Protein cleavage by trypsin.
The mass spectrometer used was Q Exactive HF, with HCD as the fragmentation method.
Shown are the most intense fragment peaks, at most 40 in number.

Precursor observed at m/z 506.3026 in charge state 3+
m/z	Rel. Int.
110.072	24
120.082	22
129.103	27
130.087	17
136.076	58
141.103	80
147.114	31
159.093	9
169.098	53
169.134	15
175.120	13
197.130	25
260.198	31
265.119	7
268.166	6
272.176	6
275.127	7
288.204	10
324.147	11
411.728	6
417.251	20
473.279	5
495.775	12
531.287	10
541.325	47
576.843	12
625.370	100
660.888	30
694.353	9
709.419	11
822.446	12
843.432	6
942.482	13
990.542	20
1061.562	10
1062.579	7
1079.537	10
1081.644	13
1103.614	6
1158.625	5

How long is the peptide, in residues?
Number of residues: 15.

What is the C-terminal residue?
K (lysine).

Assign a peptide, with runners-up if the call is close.
VPAPAPARPSALELK, 0.99

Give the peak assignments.
129.103 y1-H2O; 130.087 y1-NH3; 141.103 PA-CO internal; 147.114 y1; 169.098 PA internal; 169.134 a2; 197.130 b2; 260.198 y2; 268.166 b3; 417.251 y12+++; 473.279 y14+++; 541.325 y10++; 576.843 y11++; 625.370 y12++; 660.888 y13++; 709.419 y14++; 1081.644 y10